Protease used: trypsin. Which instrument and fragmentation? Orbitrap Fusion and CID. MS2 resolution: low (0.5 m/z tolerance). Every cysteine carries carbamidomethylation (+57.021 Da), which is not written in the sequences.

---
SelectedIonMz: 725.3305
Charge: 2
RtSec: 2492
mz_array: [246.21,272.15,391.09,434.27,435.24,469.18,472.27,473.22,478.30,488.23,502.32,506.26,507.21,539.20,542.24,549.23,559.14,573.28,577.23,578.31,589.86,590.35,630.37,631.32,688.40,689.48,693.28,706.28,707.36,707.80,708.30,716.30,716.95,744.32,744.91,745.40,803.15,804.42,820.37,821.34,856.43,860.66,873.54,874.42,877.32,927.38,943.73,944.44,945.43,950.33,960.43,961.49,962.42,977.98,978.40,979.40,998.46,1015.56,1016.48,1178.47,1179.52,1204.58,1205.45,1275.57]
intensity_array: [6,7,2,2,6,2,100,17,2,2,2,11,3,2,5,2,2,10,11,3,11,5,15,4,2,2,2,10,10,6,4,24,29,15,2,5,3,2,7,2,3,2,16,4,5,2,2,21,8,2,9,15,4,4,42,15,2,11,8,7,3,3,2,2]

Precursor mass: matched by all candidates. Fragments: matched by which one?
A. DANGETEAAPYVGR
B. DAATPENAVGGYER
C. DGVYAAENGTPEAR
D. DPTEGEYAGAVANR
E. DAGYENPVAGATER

Option: C; peptide: DGVYAAENGTPEAR.

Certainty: 99%
Peak assignments: y2 = 246.21, b3 = 272.15, b4 = 435.24, y4 = 472.27, y4 iso1 = 473.22, a5 = 478.30, b5-H2O = 488.23, b5 = 506.26, b5 iso1 = 507.21, y5 = 573.28, b6 = 577.23, b6 iso1 = 578.31, y11^2 = 589.86, y6 = 630.37, y6 iso1 = 631.32, b7 = 706.28, prec-H2O^2 = 716.30, y7 = 744.32, b8 = 820.37, b8 iso1 = 821.34, y8-NH3 = 856.43, y8 = 873.54, y8 iso1 = 874.42, b9 = 877.32, y9 = 944.44, y9 iso1 = 945.43, b10-H2O = 960.43, b10-NH3 = 961.49, b10-NH3 iso1 = 962.42, b10 = 978.40, b10 iso1 = 979.40, y10 = 1015.56, y10 iso1 = 1016.48, y11 = 1178.47, y11 iso1 = 1179.52, b12 = 1204.58, b12 iso1 = 1205.45, b13 = 1275.57